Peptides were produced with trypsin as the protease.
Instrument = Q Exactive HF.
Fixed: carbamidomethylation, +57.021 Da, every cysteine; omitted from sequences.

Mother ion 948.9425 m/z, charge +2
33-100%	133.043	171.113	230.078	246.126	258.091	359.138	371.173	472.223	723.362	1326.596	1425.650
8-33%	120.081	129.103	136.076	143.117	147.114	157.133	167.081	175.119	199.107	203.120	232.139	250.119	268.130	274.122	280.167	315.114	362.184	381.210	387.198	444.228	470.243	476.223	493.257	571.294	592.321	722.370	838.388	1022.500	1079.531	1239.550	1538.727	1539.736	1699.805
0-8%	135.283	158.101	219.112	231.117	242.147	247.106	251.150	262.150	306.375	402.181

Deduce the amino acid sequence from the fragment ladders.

Converting the precursor at m/z 948.9425 (2+) to neutral mass gives 1895.870 Da.

y series, read from the C-terminus, starting from water plus a proton (19.018):
y1 175.119: +156.101 = R
y2 232.139: +57.020 = G
y4 493.257: +261.118 = perhaps F + N (order unknown)
y5 592.321: +99.064 = V
y6 723.362: +131.041 = M
y7 838.388: +115.026 = D
y9 1022.500: +184.112 = perhaps A + L/I (order unknown)
y10 1079.531: +57.031 = G
y11 1239.550: +160.019 = C(+57.02)
y12 1326.596: +87.046 = S
y13 1425.650: +99.054 = V
y14 1538.727: +113.077 = L/I
From: last y ion; to: whole peptide (MH+); difference: 358.15 = an unassigned stretch

b ladder as read from the N-terminus, with a proton (1.007) as the base:
b2 199.107: +198.100 = perhaps P + T (order unknown)
b3 359.138: +160.031 = C(+57.02)
b4 472.223: +113.085 = L/I
b5 571.294: +99.071 = V

These singly charged ions give only part of the sequence: <198.100>CLVSCG<184.112>DMV<261.118>GR. Leu and Ile weigh the same, so both are written L.

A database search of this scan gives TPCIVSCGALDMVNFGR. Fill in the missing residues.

TP accounts for the 198.100 gap (calc. 198.100).
AL accounts for the 184.112 gap (calc. 184.121).
NF accounts for the 261.118 gap (calc. 261.111).
Peptide mass: 1895.869 Da (calculated).

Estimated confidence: near certain
Marked peaks: 175.119 y1 | 232.139 y2 | 493.257 y4 | 592.321 y5 | 723.362 y6 | 838.388 y7 | 1022.500 y9 | 1079.531 y10 | 1239.550 y11 | 1326.596 y12 | 1425.650 y13 | 1538.727 y14 | 199.107 b2 | 359.138 b3 | 472.223 b4 | 571.294 b5 | 362.184 y3-17 | 476.223 y4-17 | 171.113 a2 | 444.228 a4 | 203.120 internal MV-28 | 231.117 internal MV | 242.147 internal GAL | 246.126 internal CI-28 | 258.091 internal PC | 274.122 internal CI | 371.173 internal PCI | 402.181 internal CGAL | 470.243 internal PCIV | 120.081 Imm-F | 133.043 Imm-C(cam) | 1539.736 y14+i